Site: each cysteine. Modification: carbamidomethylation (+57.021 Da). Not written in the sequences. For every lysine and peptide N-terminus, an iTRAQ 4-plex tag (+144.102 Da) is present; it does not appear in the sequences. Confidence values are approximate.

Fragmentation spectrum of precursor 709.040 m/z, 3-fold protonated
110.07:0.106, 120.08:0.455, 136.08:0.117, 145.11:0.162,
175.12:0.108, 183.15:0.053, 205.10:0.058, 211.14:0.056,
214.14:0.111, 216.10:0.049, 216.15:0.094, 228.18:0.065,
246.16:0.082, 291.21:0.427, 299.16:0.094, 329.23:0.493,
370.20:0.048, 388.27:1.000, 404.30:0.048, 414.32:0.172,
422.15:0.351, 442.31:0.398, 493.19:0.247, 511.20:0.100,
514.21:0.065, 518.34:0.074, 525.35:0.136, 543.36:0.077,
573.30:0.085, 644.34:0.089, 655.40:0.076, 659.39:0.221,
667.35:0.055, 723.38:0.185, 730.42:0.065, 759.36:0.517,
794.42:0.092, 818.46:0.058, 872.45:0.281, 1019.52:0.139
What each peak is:
- immonium F, 120.08
- whole tag, 145.11
- IP-CO internal, 183.15
- FG internal, 205.10
- IP internal, 211.14
- NT internal, 216.10
- b1, 246.16
- y1, 291.21
- y2, 388.27
- PTEAD internal, 514.21
- b4, 573.30
- b5, 644.34
- b6, 759.36
- b7, 872.45
- b8, 1019.52
Suggested sequence: TPTEADIFFGADNTIPK, 99%
Calculated monoisotopic mass: 2124.0983 Da | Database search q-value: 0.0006 | Protein: Calcium-binding and spermatid-specific protein 1 (Cabs1, Q8C633) | Location: 20-36 | Organism: Mus musculus

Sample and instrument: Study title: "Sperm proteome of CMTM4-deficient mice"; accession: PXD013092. Organism: Mus musculus. Recorded for this sample: material: sperm; itraq mix: Cmtm4 knockout and wild type. Digestion: trypsin. Instrument for these spectra: Q Exactive.